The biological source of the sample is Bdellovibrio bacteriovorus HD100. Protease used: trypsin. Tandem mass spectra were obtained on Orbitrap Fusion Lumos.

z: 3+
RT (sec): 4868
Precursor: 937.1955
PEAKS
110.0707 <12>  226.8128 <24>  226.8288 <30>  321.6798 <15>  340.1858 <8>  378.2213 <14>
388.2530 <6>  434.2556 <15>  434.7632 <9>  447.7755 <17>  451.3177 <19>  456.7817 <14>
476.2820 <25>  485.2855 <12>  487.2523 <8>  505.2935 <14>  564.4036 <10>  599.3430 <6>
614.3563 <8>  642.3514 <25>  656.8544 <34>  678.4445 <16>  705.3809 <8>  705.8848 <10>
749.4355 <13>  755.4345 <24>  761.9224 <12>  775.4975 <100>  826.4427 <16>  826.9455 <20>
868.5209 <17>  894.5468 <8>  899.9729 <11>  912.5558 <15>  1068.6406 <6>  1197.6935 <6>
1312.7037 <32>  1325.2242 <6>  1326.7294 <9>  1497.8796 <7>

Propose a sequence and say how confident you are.
  [+304.2071]-EAHIITVEDPIEFVHPNLK[+304.2071] [0.99]

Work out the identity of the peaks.
110.0707: immonium H, 321.6798: b3^2, 340.1858: int PIE, 378.2213: b4^2, 388.2530: y4^2, 434.2556: b1, 434.7632: b5^2, 451.3177: y1, 456.7817: y5^2, 476.2820: b6-18^2, 485.2855: b6^2, 487.2523: int PIEF, 505.2935: b2, 564.4036: y2, 599.3430: b8^2, 614.3563: a3, 642.3514: b3, 656.8544: b9^2, 678.4445: y3, 705.3809: b10^2, 705.8848: b10^2+i, 749.4355: y10^2, 755.4345: b4, 761.9224: b11^2, 775.4975: y4, 826.4427: b12^2, 826.9455: b12^2+i, 868.5209: b5, 899.9729: b13^2, 912.5558: y5, 1068.6406: b7, 1312.7037: b9, 1497.8796: y10